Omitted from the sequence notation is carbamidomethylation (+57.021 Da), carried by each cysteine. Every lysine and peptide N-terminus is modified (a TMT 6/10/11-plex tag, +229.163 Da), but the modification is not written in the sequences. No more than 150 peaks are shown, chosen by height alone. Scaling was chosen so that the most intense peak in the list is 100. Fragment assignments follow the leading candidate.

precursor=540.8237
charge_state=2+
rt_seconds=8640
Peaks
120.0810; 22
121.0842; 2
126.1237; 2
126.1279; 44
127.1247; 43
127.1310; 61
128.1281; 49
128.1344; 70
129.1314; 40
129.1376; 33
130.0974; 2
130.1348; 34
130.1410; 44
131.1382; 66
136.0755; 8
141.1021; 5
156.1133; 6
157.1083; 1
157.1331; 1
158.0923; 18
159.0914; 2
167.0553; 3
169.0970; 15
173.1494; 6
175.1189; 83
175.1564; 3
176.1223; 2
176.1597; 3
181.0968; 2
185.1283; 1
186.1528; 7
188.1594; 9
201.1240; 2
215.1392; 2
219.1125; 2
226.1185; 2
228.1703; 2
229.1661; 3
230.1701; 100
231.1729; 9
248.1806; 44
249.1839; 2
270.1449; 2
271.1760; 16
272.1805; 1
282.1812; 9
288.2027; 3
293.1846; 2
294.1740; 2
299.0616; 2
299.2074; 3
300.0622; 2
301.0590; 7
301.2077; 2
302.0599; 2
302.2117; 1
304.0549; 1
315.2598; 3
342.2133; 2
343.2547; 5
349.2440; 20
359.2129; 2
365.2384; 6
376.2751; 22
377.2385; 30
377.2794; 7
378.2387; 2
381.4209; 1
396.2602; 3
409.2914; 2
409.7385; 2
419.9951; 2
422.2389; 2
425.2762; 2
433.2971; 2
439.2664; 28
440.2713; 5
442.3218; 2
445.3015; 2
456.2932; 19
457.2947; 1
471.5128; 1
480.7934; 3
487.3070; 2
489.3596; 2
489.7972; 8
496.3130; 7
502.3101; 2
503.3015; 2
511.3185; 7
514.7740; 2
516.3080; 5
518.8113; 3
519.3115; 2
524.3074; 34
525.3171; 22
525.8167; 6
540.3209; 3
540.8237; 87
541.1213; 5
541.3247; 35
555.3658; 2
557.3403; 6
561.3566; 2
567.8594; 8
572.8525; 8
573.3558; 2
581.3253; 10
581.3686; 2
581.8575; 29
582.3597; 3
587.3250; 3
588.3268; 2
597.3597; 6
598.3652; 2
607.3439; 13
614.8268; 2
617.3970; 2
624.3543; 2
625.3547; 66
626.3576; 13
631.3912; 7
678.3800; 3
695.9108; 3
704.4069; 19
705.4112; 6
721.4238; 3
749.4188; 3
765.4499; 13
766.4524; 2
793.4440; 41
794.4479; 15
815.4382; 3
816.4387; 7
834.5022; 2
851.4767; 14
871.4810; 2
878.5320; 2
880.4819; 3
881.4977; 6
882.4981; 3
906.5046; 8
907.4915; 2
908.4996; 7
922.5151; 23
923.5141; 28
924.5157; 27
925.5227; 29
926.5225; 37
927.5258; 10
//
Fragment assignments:
ion	m/z
cleaved tag	230.1701
parent++	540.8237
y1+	175.1189
reporter	128.1344
reporter	131.1382
b3+	625.3547
reporter	127.1310
reporter	128.1281
reporter	126.1279
reporter	130.1410
reporter	127.1247
b5+	793.4440
reporter	129.1314
parent++ isotope	541.3247
b2+	524.3074
reporter	130.1348
reporter	129.1376
b1+	377.2385
y4-NH3+	439.2664
immonium F	120.0810
a1+	349.2440
y6+	704.4069
y4+	456.2932
y1-NH3+	158.0923
y2-NH3+	271.1760
internal PA	169.0970
b5+ isotope	794.4479
b3+ isotope	626.3576
b3-H2O+	607.3439
a5+	765.4499
internal PAI	282.1812
cleaved tag isotope	231.1729
a2+	496.3130
y5+	557.3403
y6+ isotope	705.4112
a3+	597.3597
internal PA-CO	141.1021
y4-NH3+ isotope	440.2713
y2+	288.2027
y3-NH3+	342.2133
reporter	126.1237
a5+ isotope	766.4524
y1+ isotope	176.1223
b1+ isotope	378.2387
immonium F isotope	121.0842
internal TPA	270.1449
a3+ isotope	598.3652
y4+ isotope	457.2947
internal AI	185.1283
y2-NH3+ isotope	272.1805
y1-H2O+	157.1083
internal AI-CO	157.1331
Plausible peptides:
  FFTPAIR (0.90)
Chemical formula: C50[13C]4H82N11[15N]O11
Backbone bonds with an ion: 5 of 6
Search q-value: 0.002
Residues the ladder does not order: P4-A5

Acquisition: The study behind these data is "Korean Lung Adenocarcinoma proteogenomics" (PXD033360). Biological source: Homo sapiens. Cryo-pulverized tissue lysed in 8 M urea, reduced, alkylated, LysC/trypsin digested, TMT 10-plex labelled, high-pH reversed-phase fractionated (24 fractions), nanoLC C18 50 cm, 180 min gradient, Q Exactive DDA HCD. Sample conditions: material: lung tissue; clinical group: never-smoker lung adenocarcinoma without EGFR or ALK alteration; extract: tryptic peptides, high-pH reversed-phase fraction, global proteome; fraction: 3. Peptides were produced with trypsin as the protease. MS2 spectra: HCD, acquired on Q Exactive.